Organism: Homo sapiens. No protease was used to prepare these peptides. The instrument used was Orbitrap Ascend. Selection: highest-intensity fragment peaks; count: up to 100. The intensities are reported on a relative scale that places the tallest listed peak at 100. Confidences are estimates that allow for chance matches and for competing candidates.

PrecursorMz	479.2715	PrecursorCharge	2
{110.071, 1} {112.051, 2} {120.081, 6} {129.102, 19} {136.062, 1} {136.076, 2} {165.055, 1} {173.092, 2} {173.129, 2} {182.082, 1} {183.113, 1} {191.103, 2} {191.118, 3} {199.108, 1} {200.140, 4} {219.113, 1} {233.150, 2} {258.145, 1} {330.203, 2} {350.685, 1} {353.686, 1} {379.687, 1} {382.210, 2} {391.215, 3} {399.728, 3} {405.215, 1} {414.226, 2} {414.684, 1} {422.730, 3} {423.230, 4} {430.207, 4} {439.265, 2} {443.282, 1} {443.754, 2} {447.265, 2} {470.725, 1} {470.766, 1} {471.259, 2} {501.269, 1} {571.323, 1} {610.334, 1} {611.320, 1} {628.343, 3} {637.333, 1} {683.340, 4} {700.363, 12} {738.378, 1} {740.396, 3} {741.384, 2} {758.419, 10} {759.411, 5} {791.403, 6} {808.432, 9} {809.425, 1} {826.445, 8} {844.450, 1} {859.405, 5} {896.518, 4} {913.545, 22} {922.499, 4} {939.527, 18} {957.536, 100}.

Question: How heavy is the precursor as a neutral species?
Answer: From (m/z − 1.00728) × 2 we get 956.528 Da.

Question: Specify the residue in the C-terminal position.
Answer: Leucine or isoleucine, L/I.

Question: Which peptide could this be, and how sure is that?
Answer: AKKENGPTL [almost certain, 99%]

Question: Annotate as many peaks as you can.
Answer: {"183.113": "b2-NH3", "200.140": "b2", "233.150": "y2", "330.203": "y3", "405.215": "b8-NH3++", "439.265": "b4-H2O", "443.754": "y8++", "501.269": "y5", "571.323": "b5", "610.334": "b6-H2O", "611.320": "b6-NH3", "628.343": "b6", "740.396": "y7-H2O", "741.384": "y7-NH3", "808.432": "b8-H2O", "809.425": "b8-NH3", "826.445": "b8", "957.536": "parent"}